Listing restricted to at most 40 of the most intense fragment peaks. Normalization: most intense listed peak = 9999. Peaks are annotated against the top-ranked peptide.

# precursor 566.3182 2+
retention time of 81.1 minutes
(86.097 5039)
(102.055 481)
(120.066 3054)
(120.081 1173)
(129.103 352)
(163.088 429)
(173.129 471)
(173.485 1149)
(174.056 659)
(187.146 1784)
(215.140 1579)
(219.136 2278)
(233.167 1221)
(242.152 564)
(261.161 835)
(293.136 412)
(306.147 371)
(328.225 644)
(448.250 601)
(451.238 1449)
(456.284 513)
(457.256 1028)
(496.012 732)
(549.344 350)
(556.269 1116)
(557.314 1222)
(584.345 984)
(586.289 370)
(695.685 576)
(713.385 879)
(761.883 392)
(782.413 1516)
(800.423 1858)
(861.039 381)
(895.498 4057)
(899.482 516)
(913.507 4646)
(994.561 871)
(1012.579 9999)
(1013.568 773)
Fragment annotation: imm L/I (86.097) | y1-H2O (102.055) | y1 (120.066) | a2 (187.146) | b2 (215.140) | y2 (219.136) | internal LQ (242.152) | b3 (328.225) | b4 (456.284) | precursor-H2O^2 (557.314) | b6 (584.345) | b7 (713.385) | b8-H2O (782.413) | b8 (800.423) | b9-H2O (895.498) | y9-H2O (899.482) | b9 (913.507) | b10-H2O (994.561) | b10 (1012.579) | y10-NH3 (1013.568)
Sequence: TLLQGAESIVT
Probability correct: 99%
Modified residues: none | Chemical formula: C49H86N12O18 | Theoretical neutral mass: 1130.6183 Da | Precursor error: +3.1 ppm | Matched intensity: 75% | Order not shown by the fragments: T1-L2, G5-A6

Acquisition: Taxonomy: Homo sapiens. Conditions of this sample: run type: fraction series; strain: SK-N-MC expressing HLA-A*02:01; material: cells; health: Ewing sarcoma; treatment: untreated; extract: HLA class I peptides (bb7.2 immunoprecipitation); fraction: 4. The samples were not digested with a protease. Acquisition instrument: Orbitrap Fusion.